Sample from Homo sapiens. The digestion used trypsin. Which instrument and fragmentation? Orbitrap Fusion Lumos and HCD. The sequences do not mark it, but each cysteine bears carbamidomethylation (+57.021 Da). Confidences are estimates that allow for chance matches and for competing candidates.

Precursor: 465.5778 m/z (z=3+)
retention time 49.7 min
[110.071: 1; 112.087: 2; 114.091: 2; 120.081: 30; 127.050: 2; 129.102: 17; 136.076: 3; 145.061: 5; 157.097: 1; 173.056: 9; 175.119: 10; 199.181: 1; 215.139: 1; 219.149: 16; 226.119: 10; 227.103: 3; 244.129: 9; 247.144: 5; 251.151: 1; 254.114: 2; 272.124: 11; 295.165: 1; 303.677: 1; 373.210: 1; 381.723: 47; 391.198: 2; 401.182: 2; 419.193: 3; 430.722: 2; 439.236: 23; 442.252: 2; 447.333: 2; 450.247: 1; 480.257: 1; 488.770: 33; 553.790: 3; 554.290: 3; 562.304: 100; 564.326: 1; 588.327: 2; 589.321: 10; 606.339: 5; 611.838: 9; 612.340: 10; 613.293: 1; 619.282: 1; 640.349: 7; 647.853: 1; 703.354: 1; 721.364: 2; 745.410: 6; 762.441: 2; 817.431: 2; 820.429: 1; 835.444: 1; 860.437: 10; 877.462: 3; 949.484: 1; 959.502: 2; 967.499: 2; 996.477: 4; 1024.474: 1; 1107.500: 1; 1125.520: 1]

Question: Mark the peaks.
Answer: 175.119: y1 +R; 303.677: y4 2+ +FQR; 762.441: y6 +GV; 381.723: y6 2+; 877.462: y7 +D; 439.236: y7 2+; 488.770: y8 2+ +V; 562.304: y9 2+ +F; 611.838: y10 2+ +V; 640.349: y11 2+ +G; 173.056: b2 +N(+0.98)G; 272.124: b3 +V; 419.193: b4 +F; 442.252: y3-NH3; 589.321: y4-NH3; 295.165: y4-NH3 2+; 745.410: y6-NH3; 373.210: y6-NH3 2+; 860.437: y7-NH3; 430.722: y7-NH3 2+; 959.502: y8-NH3; 480.257: y8-NH3 2+; 553.790: y9-NH3 2+; 254.114: b3-H2O; 401.182: b4-H2O; 145.061: a2; 244.129: a3; 391.198: a4; 129.102: internal GV-CO; 157.097: internal GV; 219.149: internal VF-CO; 247.144: internal VF; 112.087: R-NH3 immonium; 120.081: F immonium; 554.290: y9-NH3 2+ M+1; 612.340: y10 2+ M+1

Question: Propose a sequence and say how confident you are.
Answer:
#1 N(+0.98)GVFVDGVFQRR 0.99

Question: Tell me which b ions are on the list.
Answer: b2, b3 and b4.

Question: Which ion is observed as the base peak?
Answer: Peak at m/z 562.304, assigned y9 2+: the last 9 residues (FVDGVFQRR), charge 2+.

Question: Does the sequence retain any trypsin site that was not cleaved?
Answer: 1 missed: after R11.